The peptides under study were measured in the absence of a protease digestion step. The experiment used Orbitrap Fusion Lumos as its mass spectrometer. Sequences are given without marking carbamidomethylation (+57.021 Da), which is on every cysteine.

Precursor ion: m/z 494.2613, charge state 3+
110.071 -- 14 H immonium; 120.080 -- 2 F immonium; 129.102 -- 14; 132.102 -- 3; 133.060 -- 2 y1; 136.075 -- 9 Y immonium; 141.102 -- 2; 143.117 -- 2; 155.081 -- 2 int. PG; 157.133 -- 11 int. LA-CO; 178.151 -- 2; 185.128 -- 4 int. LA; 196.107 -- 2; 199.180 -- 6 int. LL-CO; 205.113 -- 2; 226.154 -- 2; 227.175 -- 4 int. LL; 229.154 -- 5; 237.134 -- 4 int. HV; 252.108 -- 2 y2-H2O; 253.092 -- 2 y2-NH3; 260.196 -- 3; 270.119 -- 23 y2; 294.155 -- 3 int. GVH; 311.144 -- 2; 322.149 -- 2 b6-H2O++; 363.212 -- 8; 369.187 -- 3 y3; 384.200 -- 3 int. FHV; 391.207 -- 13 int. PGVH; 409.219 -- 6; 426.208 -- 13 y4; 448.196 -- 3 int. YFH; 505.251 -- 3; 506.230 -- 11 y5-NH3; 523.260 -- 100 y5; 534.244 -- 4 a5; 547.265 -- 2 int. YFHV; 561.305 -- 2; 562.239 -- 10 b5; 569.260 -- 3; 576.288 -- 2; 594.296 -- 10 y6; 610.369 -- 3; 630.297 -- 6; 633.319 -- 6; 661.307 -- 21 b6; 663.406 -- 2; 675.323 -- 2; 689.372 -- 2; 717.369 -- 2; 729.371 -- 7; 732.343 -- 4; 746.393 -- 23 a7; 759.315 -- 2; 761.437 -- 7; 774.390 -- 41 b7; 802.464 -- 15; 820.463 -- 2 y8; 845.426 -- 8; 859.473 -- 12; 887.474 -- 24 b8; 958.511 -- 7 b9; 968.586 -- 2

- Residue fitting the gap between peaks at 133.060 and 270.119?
  The distance between the peaks is 137.059, which fits the residue mass of histidine (H), 137.059.

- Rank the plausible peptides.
  GGYFHVLLAPGVHN (99%)

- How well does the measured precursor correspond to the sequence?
  m/z calculated: 494.2614. Resulting error: -0.1 ppm.

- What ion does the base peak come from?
  Peak at m/z 523.260, assigned y5: the last 5 residues (PGVHN), charge 1+.

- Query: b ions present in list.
  b5, b6, b7, b8 and b9.